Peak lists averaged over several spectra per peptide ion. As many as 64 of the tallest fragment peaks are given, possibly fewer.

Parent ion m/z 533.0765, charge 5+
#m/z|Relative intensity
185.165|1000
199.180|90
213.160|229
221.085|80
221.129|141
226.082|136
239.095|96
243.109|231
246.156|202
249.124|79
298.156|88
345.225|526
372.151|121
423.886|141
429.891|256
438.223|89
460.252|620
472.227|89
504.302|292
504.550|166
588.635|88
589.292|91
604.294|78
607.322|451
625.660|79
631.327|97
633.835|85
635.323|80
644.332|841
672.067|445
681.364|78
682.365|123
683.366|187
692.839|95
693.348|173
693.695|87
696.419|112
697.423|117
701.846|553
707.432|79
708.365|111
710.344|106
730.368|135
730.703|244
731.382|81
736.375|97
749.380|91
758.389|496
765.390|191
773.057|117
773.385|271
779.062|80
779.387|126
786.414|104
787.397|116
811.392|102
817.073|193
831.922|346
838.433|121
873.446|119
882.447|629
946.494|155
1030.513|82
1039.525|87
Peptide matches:
  LVNQEWKTFLDTRHQGTFDVAR (prob. 99%)
Modifications: none
Elemental formula: C119H181N35O35
Cleavages seen: 17 of 21
From protein: Periplasmic oligopeptide-binding protein OppA (oppA, P23843)
Protein positions: 418-439
Organism: Escherichia coli
Matched peaks: 185.165 = a2, 213.160 = b2, 221.129 = int(TF-CO), 243.109 = int(NQ), 246.156 = y2, 249.124 = int(TF), 345.225 = y3, 372.151 = int(NQE), 429.891 = y11+++, 460.252 = y4, 588.635 = y15+++, 607.322 = y5, 631.327 = y16+++, 635.323 = y11-H2O++, 644.332 = y11++, 692.839 = y12-H2O++, 701.846 = y12++, 708.365 = y6, 736.375 = y18+++, 749.380 = y13-H2O++, 758.389 = y13++, 765.390 = y7, 773.057 = b19+++, 773.385 = b19+++ iso1, 779.062 = y19+++, 779.387 = y19+++ iso1, 817.073 = y20+++, 831.922 = y14++, 873.446 = y15-H2O++, 882.447 = y15++, 946.494 = y16++, 1030.513 = y9, 1039.525 = y17++

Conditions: The sample is from Escherichia coli. The method of fragmentation was HCD.